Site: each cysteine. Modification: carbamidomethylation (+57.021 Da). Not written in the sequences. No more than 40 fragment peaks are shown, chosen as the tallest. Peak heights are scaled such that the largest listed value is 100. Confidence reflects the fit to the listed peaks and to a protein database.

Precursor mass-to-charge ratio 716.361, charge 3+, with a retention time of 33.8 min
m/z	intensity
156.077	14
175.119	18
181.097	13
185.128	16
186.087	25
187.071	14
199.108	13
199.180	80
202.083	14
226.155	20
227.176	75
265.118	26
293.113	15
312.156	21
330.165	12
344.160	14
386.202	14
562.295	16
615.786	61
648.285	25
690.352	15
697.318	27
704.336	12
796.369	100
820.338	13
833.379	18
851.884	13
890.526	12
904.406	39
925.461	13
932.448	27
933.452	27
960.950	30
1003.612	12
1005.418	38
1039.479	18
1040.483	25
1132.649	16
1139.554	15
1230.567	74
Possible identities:
1. LLISEPTYPKGQGDNGACAR: fairly confident
Chemical formula: C91H147N27O31S; Matched intensity: 69%; Bond coverage: 9 of 19; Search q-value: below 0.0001; From protein: GH26 domain-containing protein (FRAAL5891, Q0RDF3); Position in protein: 418-437; Organism: Frankia alni; Measured neutral mass: 2146.061 Da; Stretches of unproven order: S4-E5, P6-T7, P9-K10, G11-Q12, G13-D14, N15-A19
Peak labels: 175.12 -> y1, 181.10 -> int(PT-H2O), 186.09 -> int(GQ), 199.11 -> int(PT), 199.18 -> a2, 226.16 -> int(PK), 227.18 -> b2, 265.12 -> int(TY), 312.16 -> int(ISE-H2O), 330.17 -> int(ISE), 615.79 -> y12++, 648.29 -> y6, 697.32 -> y13++, 796.37 -> y15++, 820.34 -> y8, 851.88 -> y16-H2O++, 904.41 -> y17++, 960.95 -> y18++, 1005.42 -> y10, 1230.57 -> y12
Probably co-isolated: IASNIVEAYDKAH/2 at m/z 715.87, with 156.08 -> y1, 185.13 -> b2, 386.20 -> b4, 704.34 -> y6, 833.38 -> y7, 932.45 -> y8

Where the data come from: Sample: Frankia alni ACN14a. The proteins were cleaved with trypsin. Run on Q Exactive.